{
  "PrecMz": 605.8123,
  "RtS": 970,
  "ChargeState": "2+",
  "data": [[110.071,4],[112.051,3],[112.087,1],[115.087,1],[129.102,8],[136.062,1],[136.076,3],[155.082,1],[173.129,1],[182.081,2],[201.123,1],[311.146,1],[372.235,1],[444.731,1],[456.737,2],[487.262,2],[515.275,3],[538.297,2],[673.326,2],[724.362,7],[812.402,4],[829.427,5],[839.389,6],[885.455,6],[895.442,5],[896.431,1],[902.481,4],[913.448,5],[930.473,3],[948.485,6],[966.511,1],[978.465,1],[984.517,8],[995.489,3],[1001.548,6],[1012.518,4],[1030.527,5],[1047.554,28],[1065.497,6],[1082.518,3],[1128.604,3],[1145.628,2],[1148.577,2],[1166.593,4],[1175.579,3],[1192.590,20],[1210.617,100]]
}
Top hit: KSRDGERTVY (0.99)
PTMs: none | Formula: C50H83N17O18 | Calculated mass: 1209.6102 Da | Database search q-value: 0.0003 | Protein match: Transcription intermediary factor 1-beta (TRIM28, Q13263) | Location: 199-208 | Precursor neutral mass: 1209.610 Da
Assignments: [(182.081, "y(1)"), (538.297, "y(4)"), (724.362, "y(6)"), (839.389, "y(7)"), (995.489, "y(8)"), (1082.518, "y(9)"), (372.235, "b(3)"), (487.262, "b(4)"), (673.326, "b(6)"), (829.427, "b(7)"), (930.473, "b(8)"), (515.275, "b(9)++"), (978.465, "y(8)-NH3"), (1065.497, "y(9)-NH3"), (812.402, "b(7)-NH3"), (913.448, "b(8)-NH3"), (456.737, "b(8)-H2O++"), (1012.518, "b(9)-NH3"), (902.481, "a(8)"), (1210.617, "precursor"), (112.087, "R-NH3 immonium"), (136.076, "Y immonium")]

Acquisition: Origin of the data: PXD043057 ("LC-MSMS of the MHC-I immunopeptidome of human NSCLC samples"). Sample source (organism): Homo sapiens. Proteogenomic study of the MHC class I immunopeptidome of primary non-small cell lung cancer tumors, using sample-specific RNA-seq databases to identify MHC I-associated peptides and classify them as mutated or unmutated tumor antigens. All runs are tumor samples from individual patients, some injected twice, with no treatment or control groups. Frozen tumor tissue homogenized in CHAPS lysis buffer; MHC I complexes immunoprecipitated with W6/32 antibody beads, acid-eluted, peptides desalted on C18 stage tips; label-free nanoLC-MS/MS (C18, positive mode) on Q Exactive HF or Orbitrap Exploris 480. Sample details: material: lung tumor tissue; clinical group: non-small cell lung carcinoma; extract: MHC class I immunoprecipitation (W6/32), eluted peptides. No protease step here; the peptides were measured undigested.